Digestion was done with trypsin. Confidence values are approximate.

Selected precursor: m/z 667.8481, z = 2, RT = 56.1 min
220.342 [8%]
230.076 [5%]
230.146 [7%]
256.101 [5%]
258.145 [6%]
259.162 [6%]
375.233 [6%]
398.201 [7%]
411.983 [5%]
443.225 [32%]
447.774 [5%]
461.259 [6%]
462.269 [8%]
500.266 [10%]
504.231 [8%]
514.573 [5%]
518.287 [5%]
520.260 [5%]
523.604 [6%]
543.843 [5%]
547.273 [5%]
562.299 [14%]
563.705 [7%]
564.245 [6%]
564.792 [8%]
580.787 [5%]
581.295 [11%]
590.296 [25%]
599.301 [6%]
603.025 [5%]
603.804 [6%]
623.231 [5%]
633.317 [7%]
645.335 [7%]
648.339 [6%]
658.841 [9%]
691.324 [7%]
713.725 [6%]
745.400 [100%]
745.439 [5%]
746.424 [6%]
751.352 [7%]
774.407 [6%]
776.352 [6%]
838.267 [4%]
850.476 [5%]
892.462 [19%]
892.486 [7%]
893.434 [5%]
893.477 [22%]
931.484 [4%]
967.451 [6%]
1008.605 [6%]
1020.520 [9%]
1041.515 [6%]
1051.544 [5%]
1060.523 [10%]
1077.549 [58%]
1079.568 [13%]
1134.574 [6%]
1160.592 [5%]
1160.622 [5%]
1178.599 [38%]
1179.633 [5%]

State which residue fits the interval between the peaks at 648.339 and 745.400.
Peak-to-peak difference 97.061; matches proline (P), residue mass 97.053.

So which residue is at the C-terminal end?
Residue: arginine (R).

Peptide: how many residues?
11 residues.

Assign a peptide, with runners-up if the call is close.
(+57.02)-VTGQFPWSSLR [probable]

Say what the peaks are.
745.400 -> y6+; 1077.549 -> y9+; 1178.599 -> y10+; 443.225 -> b4+; 590.296 -> b5+; 892.462 -> y7+; 562.299 -> a5+; 581.295 -> y10-NH3++; 1060.523 -> y9-NH3+; 658.841 -> parent-H2O++; 1020.520 -> y8+; 462.269 -> y4+; 230.146 -> a2+; 258.145 -> b2+; 375.233 -> y3+; 648.339 -> y5+; 580.787 -> y10-H2O++; 1160.592 -> b10+

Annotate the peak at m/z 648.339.
The peak at m/z 648.339 is the ion y5+, which here means the last 5 residues (WSSLR), charge 1+.

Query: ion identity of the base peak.
The annotation at m/z 745.400 is y6+, which stands for the last 6 residues (PWSSLR), charge 1+.

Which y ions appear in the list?
y3, y4, y5, y6, y7, y8, y9 and y10.

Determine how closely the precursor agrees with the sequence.
The calculated m/z comes out at 667.8462, for an error of +2.8 ppm.